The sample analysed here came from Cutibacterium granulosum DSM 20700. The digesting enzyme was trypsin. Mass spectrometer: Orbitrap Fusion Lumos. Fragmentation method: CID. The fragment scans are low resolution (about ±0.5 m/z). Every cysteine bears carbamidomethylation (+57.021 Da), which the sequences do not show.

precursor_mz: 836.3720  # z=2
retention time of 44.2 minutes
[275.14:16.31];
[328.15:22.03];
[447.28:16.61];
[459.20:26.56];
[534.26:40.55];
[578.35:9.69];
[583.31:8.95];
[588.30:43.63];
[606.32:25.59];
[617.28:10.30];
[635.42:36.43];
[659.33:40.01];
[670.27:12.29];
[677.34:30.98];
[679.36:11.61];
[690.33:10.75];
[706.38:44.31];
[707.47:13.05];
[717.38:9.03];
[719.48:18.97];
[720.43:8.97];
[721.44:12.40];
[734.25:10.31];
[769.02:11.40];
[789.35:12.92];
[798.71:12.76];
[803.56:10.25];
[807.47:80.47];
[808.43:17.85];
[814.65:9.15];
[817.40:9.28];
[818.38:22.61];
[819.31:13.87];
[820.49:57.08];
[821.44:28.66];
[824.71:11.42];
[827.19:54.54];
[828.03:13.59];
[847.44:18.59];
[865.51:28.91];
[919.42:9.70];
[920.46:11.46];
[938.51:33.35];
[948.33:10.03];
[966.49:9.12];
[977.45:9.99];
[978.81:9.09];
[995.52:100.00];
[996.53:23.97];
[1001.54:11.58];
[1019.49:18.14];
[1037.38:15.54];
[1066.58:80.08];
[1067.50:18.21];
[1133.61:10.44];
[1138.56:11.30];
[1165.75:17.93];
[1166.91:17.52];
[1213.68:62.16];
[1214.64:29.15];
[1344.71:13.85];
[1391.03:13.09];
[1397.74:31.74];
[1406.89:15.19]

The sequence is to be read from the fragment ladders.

With m/z 836.3720 and charge 2+, the precursor has a neutral mass of 1670.729 Da.

The y series is read from the C-terminus and starts from water plus a proton (19.018):
y2 275.14: +256.12 = maybe K/Q + K/Q
y4 447.28: +172.14 = a mass that would fit A + T, or D + G
y5 534.26: +86.98 = S
y6 635.42: +101.16 = T
y7 706.38: +70.96 = A
y8 807.47: +101.09 = T
y9 938.51: +131.04 = M
y10 995.52: +57.01 = G
y11 1066.58: +71.06 = A
y12 1213.68: +147.10 = F
y13 1344.71: +131.03 = M
The gap from the last y ion to the whole peptide (MH+) is 327.03, which corresponds to a stretch that the mass alone does not identify

b ladder, read from the N-terminal end, beginning with a proton (1.007):
b 328.15: +327.14 = a stretch that the mass alone does not identify
b 459.20: +131.05 = M
b 606.32: +147.12 = F
b 677.34: +71.02 = A
b 734.25: +56.91 = G
b 865.51: +131.26 = M
b 966.49: +100.98 = T
b 1037.38: +70.89 = A
b 1138.56: +101.18 = T
b 1397.74: +259.18 = a mass that would fit C(+57.02) + V, or K/Q + M
Last b ion to whole peptide (MH+, less water): 255.99 = maybe K/Q + K/Q

What the steps support is <gap 327.14>MFAGMTATS<gap 172.14><gap 256.12>; they leave the rest open.

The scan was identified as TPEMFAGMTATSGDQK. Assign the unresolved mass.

327.14 = TPE (calculated 327.143)
172.14 = GD (calculated 172.048)
256.12 = QK (calculated 256.154)
Total: 1670.728 Da calculated, 1670.729 Da from the precursor.

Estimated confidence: 99%
Matched peaks:
275.14: y(2)
328.15: b(3)
447.28: y(4)
459.20: b(4)
534.26: y(5)
578.35: a(5)
588.30: b(5)-H2O
606.32: b(5)
635.42: y(6)
659.33: b(6)-H2O
677.34: b(6)
706.38: y(7)
707.47: y(7) M+1
734.25: b(7)
807.47: y(8)
808.43: y(8) M+1
827.19: parent-H2O++
847.44: b(8)-H2O
865.51: b(8)
920.46: y(9)-H2O
938.51: y(9)
966.49: b(9)
995.52: y(10)
996.53: y(10) M+1
1019.49: b(10)-H2O
1037.38: b(10)
1066.58: y(11)
1067.50: y(11) M+1
1138.56: b(11)
1213.68: y(12)
1214.64: y(12) M+1
1344.71: y(13)
1397.74: b(14)